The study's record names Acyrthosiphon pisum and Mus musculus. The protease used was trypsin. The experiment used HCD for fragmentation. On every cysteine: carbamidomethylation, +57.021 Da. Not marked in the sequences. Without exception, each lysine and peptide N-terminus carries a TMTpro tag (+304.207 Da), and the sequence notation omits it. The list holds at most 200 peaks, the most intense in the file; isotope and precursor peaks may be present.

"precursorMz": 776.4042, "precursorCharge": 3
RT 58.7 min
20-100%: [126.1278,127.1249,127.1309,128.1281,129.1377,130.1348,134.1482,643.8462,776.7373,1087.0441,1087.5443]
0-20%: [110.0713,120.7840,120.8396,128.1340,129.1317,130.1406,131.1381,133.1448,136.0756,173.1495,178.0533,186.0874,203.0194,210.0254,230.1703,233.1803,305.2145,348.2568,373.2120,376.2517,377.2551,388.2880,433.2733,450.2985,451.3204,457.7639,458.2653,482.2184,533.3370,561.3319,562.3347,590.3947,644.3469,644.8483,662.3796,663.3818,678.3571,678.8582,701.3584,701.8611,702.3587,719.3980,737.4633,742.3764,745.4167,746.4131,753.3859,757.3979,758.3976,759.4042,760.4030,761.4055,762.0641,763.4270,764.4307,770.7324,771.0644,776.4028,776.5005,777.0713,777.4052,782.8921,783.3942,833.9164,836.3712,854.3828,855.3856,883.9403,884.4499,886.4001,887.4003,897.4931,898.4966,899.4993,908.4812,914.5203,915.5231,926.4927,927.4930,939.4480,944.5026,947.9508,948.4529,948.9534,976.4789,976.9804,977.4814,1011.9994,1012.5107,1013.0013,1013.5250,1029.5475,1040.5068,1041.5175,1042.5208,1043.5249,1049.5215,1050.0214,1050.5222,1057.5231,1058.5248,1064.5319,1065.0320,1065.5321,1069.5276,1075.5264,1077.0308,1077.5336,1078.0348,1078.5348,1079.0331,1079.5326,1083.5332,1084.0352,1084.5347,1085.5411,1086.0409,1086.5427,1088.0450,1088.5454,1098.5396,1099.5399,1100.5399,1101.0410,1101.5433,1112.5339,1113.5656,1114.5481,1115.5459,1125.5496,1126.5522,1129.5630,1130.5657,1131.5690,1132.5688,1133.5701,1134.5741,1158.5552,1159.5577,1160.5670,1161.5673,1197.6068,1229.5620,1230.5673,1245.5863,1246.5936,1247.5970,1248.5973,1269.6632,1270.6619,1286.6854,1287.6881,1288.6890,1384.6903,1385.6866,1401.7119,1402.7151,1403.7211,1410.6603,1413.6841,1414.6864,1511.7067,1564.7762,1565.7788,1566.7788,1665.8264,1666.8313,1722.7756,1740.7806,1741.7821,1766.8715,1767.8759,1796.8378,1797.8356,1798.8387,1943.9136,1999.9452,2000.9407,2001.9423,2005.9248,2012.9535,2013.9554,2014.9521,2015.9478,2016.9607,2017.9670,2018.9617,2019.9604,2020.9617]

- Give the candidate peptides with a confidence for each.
    AGQTTYN(deam)GVTDCFRK [99%]

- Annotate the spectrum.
  * 126.1278 = reporter
* 127.1249 = reporter
* 127.1309 = reporter
* 128.1281 = reporter
* 128.1340 = reporter
* 129.1317 = reporter
* 129.1377 = reporter
* 130.1348 = reporter
* 130.1406 = reporter
* 131.1381 = reporter
* 133.1448 = reporter
* 134.1482 = reporter
* 136.0756 = Imm-Y
* 305.2145 = tag ion
* 348.2568 = a1
* 376.2517 = b1
* 377.2551 = b1 M+1
* 433.2733 = b2
* 451.3204 = y1
* 457.7639 = y4²⁺
* 458.2653 = y4²⁺ M+1
* 533.3370 = a3
* 561.3319 = b3
* 562.3347 = b3 M+1
* 590.3947 = y2-NH3
* 643.8462 = y8²⁺
* 644.3469 = y8²⁺ M+1
* 644.8483 = y8²⁺ M+2
* 662.3796 = b4
* 663.3818 = b4 M+1
* 701.3584 = y9²⁺
* 701.8611 = y9²⁺ M+1
* 702.3587 = y9²⁺ M+2
* 737.4633 = y3-NH3
* 745.4167 = b5-H2O
* 746.4131 = b5-H2O M+1
* 763.4270 = b5
* 764.4307 = b5 M+1
* 770.7324 = p-NH3³⁺
* 771.0644 = p-NH3³⁺ M+1
* 776.4028 = p³⁺
* 776.7373 = p³⁺ M+1
* 777.0713 = p³⁺ M+2
* 777.4052 = p³⁺ M+3
* 782.8921 = y10²⁺
* 783.3942 = y10²⁺ M+1
* 883.9403 = y12²⁺
* 884.4499 = y12²⁺ M+1
* 897.4931 = y4-NH3
* 898.4966 = a6
* 899.4993 = a6 M+1
* 908.4812 = b6-H2O
* 914.5203 = y4
* 915.5231 = y4 M+1
* 926.4927 = b6
* 927.4930 = b6 M+1
* 939.4480 = y13-NH3²⁺
* 976.4789 = y14²⁺
* 976.9804 = y14²⁺ M+1
* 977.4814 = y14²⁺ M+2
* 1013.5250 = a7
* 1029.5475 = y5
* 1041.5175 = b7
* 1042.5208 = b7 M+1
* 1043.5249 = b7 M+2
* 1098.5396 = b8
* 1099.5399 = b8 M+1
* 1100.5399 = b8 M+2
* 1113.5656 = y6-NH3
* 1197.6068 = b9
* 1269.6632 = y8-NH3
* 1270.6619 = y8-NH3 M+1
* 1286.6854 = y8
* 1287.6881 = y8 M+1
* 1288.6890 = y8 M+2
* 1384.6903 = y9-NH3
* 1385.6866 = a11
* 1401.7119 = y9
* 1402.7151 = y9 M+1
* 1403.7211 = y9 M+2
* 1413.6841 = b11
* 1414.6864 = b11 M+1
* 1564.7762 = y10
* 1565.7788 = y10 M+1
* 1566.7788 = y10 M+2
* 1665.8264 = y11
* 1666.8313 = y11 M+1
* 1766.8715 = y12
* 1767.8759 = y12 M+1

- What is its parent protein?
  Electrogenic aspartate/glutamate antiporter SLC25A13, mitochondrial (Slc25a13, Q9QXX4, Mus musculus), residues 555 to 569.

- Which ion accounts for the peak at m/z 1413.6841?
  The ion observed at m/z 1413.6841 is b11. It represents the first 11 residues (AGQTTYNGVTD), charge 1+.